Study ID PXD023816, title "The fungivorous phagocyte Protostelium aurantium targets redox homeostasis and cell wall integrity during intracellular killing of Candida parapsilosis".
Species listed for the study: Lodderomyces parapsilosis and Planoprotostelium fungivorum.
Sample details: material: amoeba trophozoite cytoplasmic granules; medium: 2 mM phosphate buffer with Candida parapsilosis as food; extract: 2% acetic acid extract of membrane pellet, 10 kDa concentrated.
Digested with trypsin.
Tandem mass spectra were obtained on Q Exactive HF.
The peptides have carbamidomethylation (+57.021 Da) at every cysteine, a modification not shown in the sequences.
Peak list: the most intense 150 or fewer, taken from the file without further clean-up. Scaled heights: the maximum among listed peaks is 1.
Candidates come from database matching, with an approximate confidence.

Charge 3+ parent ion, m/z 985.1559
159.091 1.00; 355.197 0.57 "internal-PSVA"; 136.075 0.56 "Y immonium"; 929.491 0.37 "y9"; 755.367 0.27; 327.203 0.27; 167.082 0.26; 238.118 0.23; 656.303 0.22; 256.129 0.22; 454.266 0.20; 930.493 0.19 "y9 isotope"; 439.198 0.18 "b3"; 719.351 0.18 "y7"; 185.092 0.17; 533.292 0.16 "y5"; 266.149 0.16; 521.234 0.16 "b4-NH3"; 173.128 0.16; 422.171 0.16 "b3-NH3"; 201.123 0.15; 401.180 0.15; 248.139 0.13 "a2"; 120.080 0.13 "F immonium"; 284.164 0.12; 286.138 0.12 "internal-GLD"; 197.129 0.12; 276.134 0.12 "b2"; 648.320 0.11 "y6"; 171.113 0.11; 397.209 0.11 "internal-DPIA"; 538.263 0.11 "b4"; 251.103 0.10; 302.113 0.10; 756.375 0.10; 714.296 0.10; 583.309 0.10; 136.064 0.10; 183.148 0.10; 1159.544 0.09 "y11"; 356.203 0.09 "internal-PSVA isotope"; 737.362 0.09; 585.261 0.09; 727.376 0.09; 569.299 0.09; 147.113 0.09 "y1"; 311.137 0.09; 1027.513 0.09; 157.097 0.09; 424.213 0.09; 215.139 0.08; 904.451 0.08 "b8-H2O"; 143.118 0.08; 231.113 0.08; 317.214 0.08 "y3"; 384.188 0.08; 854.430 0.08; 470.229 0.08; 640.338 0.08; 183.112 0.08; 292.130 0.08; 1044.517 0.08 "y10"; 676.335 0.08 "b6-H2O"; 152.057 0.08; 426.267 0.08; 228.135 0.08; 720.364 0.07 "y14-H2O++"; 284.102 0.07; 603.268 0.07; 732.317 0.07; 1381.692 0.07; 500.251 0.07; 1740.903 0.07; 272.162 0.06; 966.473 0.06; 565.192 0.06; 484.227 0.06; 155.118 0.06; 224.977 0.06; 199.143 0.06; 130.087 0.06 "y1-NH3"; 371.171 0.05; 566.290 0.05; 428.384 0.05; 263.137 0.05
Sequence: QFYVVGLDYQPSVALNDDPIADSEGLK - 0.90
Modified residues: none
Monoisotopic mass: 2952.4393 Da
Share of listed intensity explained: 36%
Bonds covered: 11 of 26
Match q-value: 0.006
Source protein: X8 domain-containing protein (PROFUN_12155, A0A2P6N8B9)
Position in protein: 34-60
Organism: Planoprotostelium fungivorum
Precursor neutral mass: 2952.446 Da